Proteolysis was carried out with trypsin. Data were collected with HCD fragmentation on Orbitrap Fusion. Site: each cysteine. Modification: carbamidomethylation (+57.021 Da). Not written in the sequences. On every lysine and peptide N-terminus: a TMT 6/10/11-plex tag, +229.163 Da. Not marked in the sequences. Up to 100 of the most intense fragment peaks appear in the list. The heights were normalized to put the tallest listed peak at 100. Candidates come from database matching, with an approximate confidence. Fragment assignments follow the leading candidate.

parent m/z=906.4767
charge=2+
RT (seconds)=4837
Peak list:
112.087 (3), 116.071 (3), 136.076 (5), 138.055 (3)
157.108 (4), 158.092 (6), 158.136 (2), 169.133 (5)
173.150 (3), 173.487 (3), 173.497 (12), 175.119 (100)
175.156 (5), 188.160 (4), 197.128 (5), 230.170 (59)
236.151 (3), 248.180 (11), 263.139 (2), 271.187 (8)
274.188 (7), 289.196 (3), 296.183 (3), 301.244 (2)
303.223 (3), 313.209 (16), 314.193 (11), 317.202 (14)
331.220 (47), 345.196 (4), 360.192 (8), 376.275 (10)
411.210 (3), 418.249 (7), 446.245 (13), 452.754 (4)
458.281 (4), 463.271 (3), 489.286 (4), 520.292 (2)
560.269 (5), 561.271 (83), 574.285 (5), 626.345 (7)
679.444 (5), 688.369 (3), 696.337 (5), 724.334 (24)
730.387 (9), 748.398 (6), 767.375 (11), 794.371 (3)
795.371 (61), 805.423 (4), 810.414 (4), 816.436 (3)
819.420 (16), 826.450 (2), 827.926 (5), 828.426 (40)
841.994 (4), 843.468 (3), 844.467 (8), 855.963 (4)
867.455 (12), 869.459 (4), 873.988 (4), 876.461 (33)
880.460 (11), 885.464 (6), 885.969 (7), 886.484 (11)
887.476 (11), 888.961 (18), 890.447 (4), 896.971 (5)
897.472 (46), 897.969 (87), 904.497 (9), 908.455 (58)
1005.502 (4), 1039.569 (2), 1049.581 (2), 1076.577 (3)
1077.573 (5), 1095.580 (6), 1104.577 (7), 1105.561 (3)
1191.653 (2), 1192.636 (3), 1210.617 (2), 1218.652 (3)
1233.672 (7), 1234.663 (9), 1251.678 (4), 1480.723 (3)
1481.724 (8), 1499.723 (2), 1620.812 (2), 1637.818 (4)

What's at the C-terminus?
R = arginine.

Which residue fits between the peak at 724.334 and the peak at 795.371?
A gap of 71.037 fits alanine (A), residue mass 71.037.

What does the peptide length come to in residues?
Length: 13 residues.

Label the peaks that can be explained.
mz,ion
175.119,y1 +R
331.220,y2 +R
904.497,y7
452.754,y7++
1251.678,y10 +YAL
626.345,y10++
317.202,b1 +S
446.245,b2 +E
561.271,b3 +D
724.334,b4 +Y
795.371,b5 +A
908.455,b6 +L
1005.502,b7 +P
1104.577,b8 +V
1481.724,b11 +YVD
819.420,b12++ +R
157.108,y1-H2O
158.092,y1-NH3
313.209,y2-H2O
314.193,y2-NH3
886.484,y7-H2O
887.476,y7-NH3
1233.672,y10-H2O
1234.663,y10-NH3
890.447,b6-H2O
1620.812,b12-NH3
810.414,b12-H2O++
418.249,a2
696.337,a4
767.375,a5
880.460,a6
1076.577,a8
897.472,p-H2O++
897.969,p-NH3++
169.133,internal-PV-CO
197.128,internal-PV
263.139,internal-VY
360.192,internal-PVY
574.285,internal-PVYVD
730.387,internal-PVYVDR
112.087,Imm-R-NH3
136.076,Imm-Y
230.170,cleaved tag

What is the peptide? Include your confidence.
SEDYALPVYVDRR, very high

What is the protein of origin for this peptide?
Cytochrome c oxidase subunit 4 isoform 1, mitochondrial (COX4I1, Q95283), residues 30 to 42; number of other genes with the same peptide: 5.

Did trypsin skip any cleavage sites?
1 left uncut: after R12.

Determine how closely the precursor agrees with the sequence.
The calculated m/z equals 906.4781; accordingly, the error equals -1.5 ppm.

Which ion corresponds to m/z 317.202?
The ion b1 accounts for m/z 317.202: the first residue (S), charge 1+.